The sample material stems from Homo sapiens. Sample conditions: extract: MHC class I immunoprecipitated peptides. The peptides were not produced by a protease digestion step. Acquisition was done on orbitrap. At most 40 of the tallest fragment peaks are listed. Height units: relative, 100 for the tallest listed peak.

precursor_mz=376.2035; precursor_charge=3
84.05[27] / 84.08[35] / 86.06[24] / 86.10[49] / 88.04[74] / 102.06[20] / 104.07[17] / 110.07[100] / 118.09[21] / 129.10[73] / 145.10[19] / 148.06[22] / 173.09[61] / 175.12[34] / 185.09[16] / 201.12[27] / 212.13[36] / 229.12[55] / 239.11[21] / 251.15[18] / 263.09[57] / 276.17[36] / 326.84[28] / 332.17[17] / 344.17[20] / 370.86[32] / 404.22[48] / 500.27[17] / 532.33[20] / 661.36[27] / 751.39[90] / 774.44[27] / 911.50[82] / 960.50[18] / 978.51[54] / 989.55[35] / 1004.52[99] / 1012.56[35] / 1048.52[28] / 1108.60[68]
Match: NTHLEKQTR - very high, 99%
Modifications: none; Theoretical neutral mass: 1125.5891 Da; Mass error: -0.4 ppm; Bond coverage: 8 of 8; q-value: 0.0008; Protein match: Sodium channel and clathrin linker 1 (SCLT1, Q96NL6); Location: 305-313; Measured neutral mass: 1125.589 Da; Stretches of unproven order: none
Ions assigned:
y1 175.12
y2 276.17
y3 404.22
y4 532.33
y5 661.36
y6 774.44
y7 911.50
y8 1012.56
imm. E-H2O 84.05
imm. K-NH3 84.08
imm. L/I 86.10
imm. E 102.06
imm. H 110.07